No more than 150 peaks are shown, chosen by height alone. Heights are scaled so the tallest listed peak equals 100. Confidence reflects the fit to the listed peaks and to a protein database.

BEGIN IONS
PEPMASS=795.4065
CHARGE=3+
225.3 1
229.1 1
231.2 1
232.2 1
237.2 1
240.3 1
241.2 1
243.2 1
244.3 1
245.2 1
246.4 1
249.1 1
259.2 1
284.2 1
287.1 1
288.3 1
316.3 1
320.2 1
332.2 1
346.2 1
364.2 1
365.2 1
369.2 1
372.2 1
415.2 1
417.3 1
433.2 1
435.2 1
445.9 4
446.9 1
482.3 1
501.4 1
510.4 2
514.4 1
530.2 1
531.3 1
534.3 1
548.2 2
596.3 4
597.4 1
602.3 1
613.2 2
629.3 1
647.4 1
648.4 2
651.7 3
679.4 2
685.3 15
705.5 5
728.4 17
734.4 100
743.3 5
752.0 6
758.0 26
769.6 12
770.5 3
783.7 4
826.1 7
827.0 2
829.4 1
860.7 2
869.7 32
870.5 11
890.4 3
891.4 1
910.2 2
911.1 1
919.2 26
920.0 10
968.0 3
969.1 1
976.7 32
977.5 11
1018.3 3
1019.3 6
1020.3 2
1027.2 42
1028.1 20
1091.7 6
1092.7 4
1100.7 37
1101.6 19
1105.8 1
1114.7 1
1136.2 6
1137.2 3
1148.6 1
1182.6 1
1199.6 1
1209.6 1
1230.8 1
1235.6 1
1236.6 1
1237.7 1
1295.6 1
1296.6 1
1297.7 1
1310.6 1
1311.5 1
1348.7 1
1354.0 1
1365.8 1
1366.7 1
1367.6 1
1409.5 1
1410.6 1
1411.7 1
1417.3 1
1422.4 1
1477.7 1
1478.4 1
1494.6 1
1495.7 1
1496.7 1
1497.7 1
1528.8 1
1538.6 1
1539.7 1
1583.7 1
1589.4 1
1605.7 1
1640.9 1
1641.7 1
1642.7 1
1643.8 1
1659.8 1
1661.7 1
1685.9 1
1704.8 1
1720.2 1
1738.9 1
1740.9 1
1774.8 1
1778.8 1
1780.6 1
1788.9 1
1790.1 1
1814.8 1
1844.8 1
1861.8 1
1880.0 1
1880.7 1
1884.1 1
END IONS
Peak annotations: 596.3: y4, 743.3: y5, 890.4: y6, 445.9: y6^2, 1019.3: y7, 510.4: y7^2, 648.4: y9^2, 705.5: y10^2, 769.6: y11^2, 826.1: y12^2, 869.7: y13^2, 919.2: y14^2, 613.2: y14^3, 976.7: y15^2, 651.7: y15^3, 1027.2: y16^2, 685.3: y16^3, 1100.7: y17^2, 1136.2: y18^2, 758.0: y18^3, 548.2: b5, 734.4: b7, 1091.7: y17-H2O^2, 728.4: y17-H2O^3 or y17-NH3^3, 597.4: y4 isotope, 891.4: y6 isotope, 1020.3: y7 isotope
Top candidate: LAFTDVSIKNFEEFFNLH[Carbamidomethyl]R
Assignment confidence: medium, 70%
Observed mass: 2383.198 Da

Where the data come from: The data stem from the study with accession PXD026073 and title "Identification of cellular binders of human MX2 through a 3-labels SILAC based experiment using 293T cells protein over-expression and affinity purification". The biological material was derived from Homo sapiens. Conditions of this sample: strain: 293T; material: cell lysate; extract: streptavidin affinity purification. The protease here was trypsin. The experiment used LTQ Orbitrap Velos as its mass spectrometer. MS2 resolution: low (0.5 m/z tolerance).